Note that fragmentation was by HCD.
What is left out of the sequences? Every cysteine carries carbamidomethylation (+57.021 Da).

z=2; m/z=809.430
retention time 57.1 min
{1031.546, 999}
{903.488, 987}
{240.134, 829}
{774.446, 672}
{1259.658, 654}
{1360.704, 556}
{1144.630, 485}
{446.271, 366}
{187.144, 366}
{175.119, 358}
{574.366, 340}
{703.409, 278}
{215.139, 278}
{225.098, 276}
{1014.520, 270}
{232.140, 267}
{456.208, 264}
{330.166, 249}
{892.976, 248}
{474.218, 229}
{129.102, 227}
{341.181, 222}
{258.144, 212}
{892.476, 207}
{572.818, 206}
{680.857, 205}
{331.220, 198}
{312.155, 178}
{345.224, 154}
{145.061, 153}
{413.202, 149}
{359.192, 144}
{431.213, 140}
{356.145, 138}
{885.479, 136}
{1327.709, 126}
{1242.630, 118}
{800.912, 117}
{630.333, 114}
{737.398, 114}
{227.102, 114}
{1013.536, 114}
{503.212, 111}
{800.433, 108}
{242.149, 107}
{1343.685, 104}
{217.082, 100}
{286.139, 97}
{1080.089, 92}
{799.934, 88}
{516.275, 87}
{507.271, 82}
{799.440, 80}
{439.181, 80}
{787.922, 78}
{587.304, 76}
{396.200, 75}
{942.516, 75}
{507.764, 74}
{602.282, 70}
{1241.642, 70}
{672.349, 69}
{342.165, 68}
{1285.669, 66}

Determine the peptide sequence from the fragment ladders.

The 2+ precursor at m/z 809.430 corresponds to a neutral mass of 1616.845 Da.

y series, read from the C-terminus, starting from water plus a proton (19.018):
y1 175.119: +156.101 = R
y2 232.140: +57.021 = G
y3 345.224: +113.084 = L/I
y4 446.271: +101.047 = T
y5 574.366: +128.095 = K
y6 703.409: +129.043 = E
y7 774.446: +71.037 = A
y8 903.488: +129.042 = E
y9 1031.546: +128.058 = Q
y10 1144.630: +113.084 = L/I
y11 1259.658: +115.028 = D
y12 1360.704: +101.046 = T
Step from the final y ion to the whole peptide (MH+): 257.15 = a gap (could be E + K, or R + T, in either order)

b ladder from the N-terminus, baseline proton = 1.007:
b 145.061: +144.054 = a gap (could be G + S, in either order)
b 258.144: +113.083 = L/I
b 359.192: +101.048 = T
b 474.218: +115.026 = D
b 587.304: +113.086 = L/I

Partial sequence: [gap 144.054]LTDLQEAEKTLGR. Mass does not tell L from I, so L stands for either.

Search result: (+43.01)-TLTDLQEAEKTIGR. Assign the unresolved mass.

144.054 Da is (+43.01)-T, whose residues add up to 144.053.
Calculated mass 1616.837 Da; observed 1616.845 Da.

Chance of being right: 99%
Identified fragments: y1 175.119, y2 232.140, y3 345.224, y4 446.271, y5 574.366, y6 703.409, y7 774.446, y8 903.488, y9 1031.546, y9^2 516.275, y10 1144.630, y10^2 572.818, y11 1259.658, y11^2 630.333, y12 1360.704, y12^2 680.857, y13^2 737.398, b1 145.061, b2 258.144, b3 359.192, b4 474.218, b5 587.304, y8-H2O 885.479, y9-H2O 1013.536, y9-NH3 1014.520, y9-H2O^2 507.271, y9-NH3^2 507.764, y11-H2O 1241.642, y11-NH3 1242.630, y12-NH3 1343.685, y12-NH3^2 672.349, b2-H2O 240.134, b3-H2O 341.181, b4-H2O 456.208, precursor-NH3^2 800.912, int. LT-CO 187.144, int. LT 215.139, int. TD 217.082, int. LQ 242.149, int. LTD-H2O 312.155, int. LTD 330.166